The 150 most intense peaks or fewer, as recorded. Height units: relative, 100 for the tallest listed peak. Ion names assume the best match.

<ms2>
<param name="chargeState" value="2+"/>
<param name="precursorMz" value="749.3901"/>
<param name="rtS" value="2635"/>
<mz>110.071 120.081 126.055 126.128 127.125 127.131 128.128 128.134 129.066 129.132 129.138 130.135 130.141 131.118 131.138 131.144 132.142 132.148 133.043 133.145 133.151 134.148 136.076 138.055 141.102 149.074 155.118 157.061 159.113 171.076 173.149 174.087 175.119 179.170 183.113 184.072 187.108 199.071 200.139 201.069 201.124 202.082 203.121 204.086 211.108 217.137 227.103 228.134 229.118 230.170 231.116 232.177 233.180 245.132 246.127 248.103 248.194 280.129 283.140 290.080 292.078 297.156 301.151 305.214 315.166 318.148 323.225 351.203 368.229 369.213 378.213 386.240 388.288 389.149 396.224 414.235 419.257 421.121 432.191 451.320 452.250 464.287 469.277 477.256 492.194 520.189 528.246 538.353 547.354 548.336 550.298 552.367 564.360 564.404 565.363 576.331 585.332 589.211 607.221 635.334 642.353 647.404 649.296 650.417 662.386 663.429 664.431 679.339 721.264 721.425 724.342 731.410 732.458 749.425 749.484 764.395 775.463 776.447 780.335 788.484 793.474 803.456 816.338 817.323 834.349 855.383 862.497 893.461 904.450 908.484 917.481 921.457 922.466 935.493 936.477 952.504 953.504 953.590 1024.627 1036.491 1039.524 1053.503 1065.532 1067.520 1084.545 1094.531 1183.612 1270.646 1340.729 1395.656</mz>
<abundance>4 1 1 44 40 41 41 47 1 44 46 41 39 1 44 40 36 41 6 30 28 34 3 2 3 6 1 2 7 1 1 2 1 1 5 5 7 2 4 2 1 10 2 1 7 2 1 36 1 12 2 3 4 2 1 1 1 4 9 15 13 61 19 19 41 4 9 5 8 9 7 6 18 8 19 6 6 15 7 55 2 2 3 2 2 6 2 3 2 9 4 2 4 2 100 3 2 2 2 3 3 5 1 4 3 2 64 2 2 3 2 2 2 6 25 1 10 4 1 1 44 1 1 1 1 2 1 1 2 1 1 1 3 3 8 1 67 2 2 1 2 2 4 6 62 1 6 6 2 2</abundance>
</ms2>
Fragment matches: y1 +K[TMTpro] = 451.320 | y2 +N = 565.363 | y3 +V = 664.431 | y4 +E = 793.474 | y5 +C[Carbamidomethyl] = 953.504 | y5++ = 477.256 | y6 +M = 1084.545 | y7 +V = 1183.612 | y8 +S = 1270.646 | b2 +IN = 228.134 | b3 +S = 315.166 | b4 +V = 414.235 | b7 +MC[Carbamidomethyl]E = 834.349 | y2-H2O = 547.354 | y2-NH3 = 548.336 | y3-NH3 = 647.404 | y4-H2O = 775.463 | y4-NH3 = 776.447 | y5-H2O = 935.493 | y5-NH3 = 936.477 | y6-NH3 = 1067.520 | b2-NH3 = 211.108 | b3-H2O = 297.156 | b4-H2O = 396.224 | b5-NH3 = 528.246 | b7-H2O = 816.338 | b7-NH3 = 817.323 | a2 = 200.139 | a4 = 386.240 | SV-CO internal = 159.113 | NS-CO internal = 174.087 | NS-H2O internal = 184.072 | SV internal = 187.108 | EV-CO internal = 201.124 | NS internal = 202.082 | VM-CO internal = 203.121 | EV internal = 229.118 | VM internal = 231.116 | NSV-H2O internal = 283.140 | C[Carbamidomethyl]E internal = 290.080 | MC[Carbamidomethyl] internal = 292.078 | NSV internal = 301.151 | SVM internal = 318.148 | C[Carbamidomethyl]EV internal = 389.149 | MC[Carbamidomethyl]E internal = 421.121 | NSVM internal = 432.191 | VMC[Carbamidomethyl]E internal = 520.189 | imm(C(cam)) = 133.043 | whole tag = 305.214 | reporter = 126.128 | reporter = 127.125 | reporter = 127.131 | reporter = 128.128 | reporter = 128.134 | reporter = 129.132 | reporter = 129.138 | reporter = 130.135 | reporter = 130.141 | reporter = 131.138 | reporter = 131.144 | reporter = 132.142 | reporter = 132.148 | reporter = 133.145 | reporter = 133.151 | reporter = 134.148
Peptide candidates:
1) INSVMC[Carbamidomethyl]EVNK[TMTpro] (99%)
Mods: carbamidomethylation on C6 and a TMTpro tag on K10 | Monoisotopic mass: 1496.7652 Da | Precursor mass error: +0.3 ppm | Protein's organism: Rattus norvegicus | Residues the ladder does not order: I1-N2

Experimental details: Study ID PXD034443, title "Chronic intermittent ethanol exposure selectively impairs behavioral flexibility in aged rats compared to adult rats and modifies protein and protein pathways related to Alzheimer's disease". Sample from Rattus norvegicus. Sample conditions: material: hippocampus; time: young adult (8 weeks old at start); tmt mix: ethanol gavage and water gavage rats; fraction: 19. Cleaved with trypsin. Spectra were acquired on Q Exactive HF.